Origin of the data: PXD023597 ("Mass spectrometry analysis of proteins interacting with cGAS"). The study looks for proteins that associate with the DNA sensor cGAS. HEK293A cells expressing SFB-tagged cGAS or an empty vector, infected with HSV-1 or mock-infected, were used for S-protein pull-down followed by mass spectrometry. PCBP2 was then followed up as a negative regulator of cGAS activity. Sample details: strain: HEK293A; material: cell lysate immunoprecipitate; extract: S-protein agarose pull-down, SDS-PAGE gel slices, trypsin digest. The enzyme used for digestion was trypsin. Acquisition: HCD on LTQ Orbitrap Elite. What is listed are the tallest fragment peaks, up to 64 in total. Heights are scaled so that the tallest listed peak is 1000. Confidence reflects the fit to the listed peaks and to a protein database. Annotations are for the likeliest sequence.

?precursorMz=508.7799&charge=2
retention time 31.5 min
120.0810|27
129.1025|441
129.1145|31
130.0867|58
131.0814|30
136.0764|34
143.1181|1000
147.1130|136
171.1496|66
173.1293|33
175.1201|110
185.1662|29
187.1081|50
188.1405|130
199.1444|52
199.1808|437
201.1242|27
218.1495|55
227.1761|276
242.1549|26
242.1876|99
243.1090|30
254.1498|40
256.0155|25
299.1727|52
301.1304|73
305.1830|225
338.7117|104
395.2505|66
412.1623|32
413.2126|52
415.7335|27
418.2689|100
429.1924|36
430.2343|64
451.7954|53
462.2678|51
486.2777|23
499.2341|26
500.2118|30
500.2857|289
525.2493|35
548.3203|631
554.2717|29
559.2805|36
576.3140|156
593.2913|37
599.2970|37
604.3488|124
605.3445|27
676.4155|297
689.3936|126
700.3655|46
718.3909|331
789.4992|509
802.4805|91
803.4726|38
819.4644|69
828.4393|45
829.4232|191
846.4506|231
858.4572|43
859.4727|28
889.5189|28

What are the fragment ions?
129.1025 y1-18 | 130.0867 y1-17 | 143.1181 a1 | 147.1130 y1 | 201.1242 y2-17 | 218.1495 y2 | 299.1727 b2 | 305.1830 y3 | 413.2126 b3 | 418.2689 y4 | 429.1924 internal QNW | 599.2970 b4 | 604.3488 y5 | 718.3909 y6 | 828.4393 y7-18 | 829.4232 y7-17 | 846.4506 y7

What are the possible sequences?
[+57.0215]-IQNWLSAK
Estimated probability: 90%

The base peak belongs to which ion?
The ion a1 gives the peak at m/z 143.1181; it corresponds to the first residue (I), charge 1+, minus CO.

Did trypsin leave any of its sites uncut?
Zero.